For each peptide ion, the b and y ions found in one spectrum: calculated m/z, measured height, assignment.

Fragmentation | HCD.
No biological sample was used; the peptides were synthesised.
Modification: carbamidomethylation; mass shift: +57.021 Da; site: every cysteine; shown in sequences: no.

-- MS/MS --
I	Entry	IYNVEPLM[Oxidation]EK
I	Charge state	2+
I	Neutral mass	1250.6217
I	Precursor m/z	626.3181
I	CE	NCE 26
m/z, интенсивность, отнесение
147.113, 2, y1
276.155, 2, y2
277.155, 47, b2
391.198, 47, b3
423.191, 5, y3
431.223, 1, y7++
488.244, 6, y8++
490.266, 12, b4
536.275, 2, y4
569.776, 11, y9++
619.309, 8, b5
633.328, 85, y5
762.370, 63, y6
861.439, 37, y7
975.482, 100, y8
976.481, 28, b8
1138.545, 17, y9

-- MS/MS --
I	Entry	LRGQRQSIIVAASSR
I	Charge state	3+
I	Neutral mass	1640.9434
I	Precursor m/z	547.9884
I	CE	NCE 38
m/z, интенсивность, отнесение
175.119, 100, y1
262.151, 5, y2
270.192, 7, b2
306.190, 24, b5++
349.183, 8, y3
370.220, 6, b6++
413.736, 10, b7++
420.220, 28, y4
455.272, 5, b4
470.278, 14, b8++
491.257, 100, y5
526.820, 21, b9++
576.354, 23, b10++
590.326, 77, y6
594.346, 10, y11++
611.374, 5, b5
611.873, 35, b11++
647.391, 20, b12++
658.376, 3, y12++
686.886, 40, y13++
690.907, 19, b13++
703.410, 53, y7
734.423, 6, b14++
816.494, 9, y8
903.526, 11, y9
1031.584, 8, y10

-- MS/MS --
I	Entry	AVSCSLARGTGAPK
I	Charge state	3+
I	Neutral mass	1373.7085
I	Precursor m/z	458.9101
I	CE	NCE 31
m/z, интенсивность, отнесение
147.113, 5, y1
171.113, 16, b2
244.166, 32, y2
258.145, 2, b3
315.203, 1, y3
372.224, 1, y4
379.219, 2, y8++
435.761, 2, y9++
479.277, 12, y10++
530.293, 1, y6
559.293, 13, y11++
602.809, 100, y12++
652.343, 5, y13++
686.394, 1, y7
757.432, 2, y8
870.516, 1, y9
957.548, 4, y10

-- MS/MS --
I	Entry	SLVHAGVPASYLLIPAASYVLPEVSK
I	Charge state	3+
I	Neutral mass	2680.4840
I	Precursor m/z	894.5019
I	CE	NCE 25
m/z, интенсивность, отнесение
234.145, 3, y2
541.785, 11, b11++
559.309, 20, y5
598.327, 54, b12++
630.845, 46, y12++
654.869, 54, b13++
664.378, 8, b7
672.393, 7, y6
687.387, 8, y13++
711.411, 17, b14++
771.461, 8, y7
830.975, 1, b17++
832.468, 2, b9
919.500, 2, b10
934.524, 6, y8
1005.557, 3, b20++
1021.556, 10, y9
1082.563, 11, b11
1092.594, 6, y10
1163.631, 3, y11
1195.647, 12, b12
1260.683, 100, y12
1308.731, 16, b13
1373.767, 5, y13
1421.815, 25, b14
1486.852, 2, y14